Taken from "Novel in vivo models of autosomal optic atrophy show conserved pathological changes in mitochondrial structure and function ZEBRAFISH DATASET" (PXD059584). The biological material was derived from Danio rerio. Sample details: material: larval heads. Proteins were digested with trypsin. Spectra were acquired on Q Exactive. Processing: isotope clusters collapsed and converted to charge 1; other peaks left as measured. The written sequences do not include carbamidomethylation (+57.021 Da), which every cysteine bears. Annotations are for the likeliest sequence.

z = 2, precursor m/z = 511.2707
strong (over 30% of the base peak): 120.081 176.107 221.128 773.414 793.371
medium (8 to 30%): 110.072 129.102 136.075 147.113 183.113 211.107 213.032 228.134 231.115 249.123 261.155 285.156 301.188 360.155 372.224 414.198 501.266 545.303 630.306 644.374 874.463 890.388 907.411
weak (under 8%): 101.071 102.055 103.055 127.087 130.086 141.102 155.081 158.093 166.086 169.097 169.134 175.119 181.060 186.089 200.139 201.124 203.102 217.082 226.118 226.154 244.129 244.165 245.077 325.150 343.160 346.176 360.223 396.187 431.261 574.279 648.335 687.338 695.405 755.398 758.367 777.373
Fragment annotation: Imm-E 102.055 | Imm-F 120.081 | y1-18 129.102 | y1-17 130.086 | y1 147.113 | int(NA-28) 158.093 | int(NA) 186.089 | a2 221.128 | b2-18 231.115 | y2-17 244.129 | b2 249.123 | y2 261.155 | int(VNA) 285.156 | int(EVN-18) 325.150 | int(EVN) 343.160 | b3-18 360.155 | y3 360.223 | int(EVNA) 414.198 | y4 431.261 | y5 545.303 | y6 644.374 | y7-18 755.398 | y7 773.414 | y8 874.463
Assignment: FTEVNAVNK
How sure: firm
Monoisotopic mass: 1020.5240 Da; Mass error: +2.8 ppm; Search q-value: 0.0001; Protein match: Periplakin isoform X1 (ppl, A0AC58IPA3); Protein positions: 854-862; Precursor neutral mass: 1020.527 Da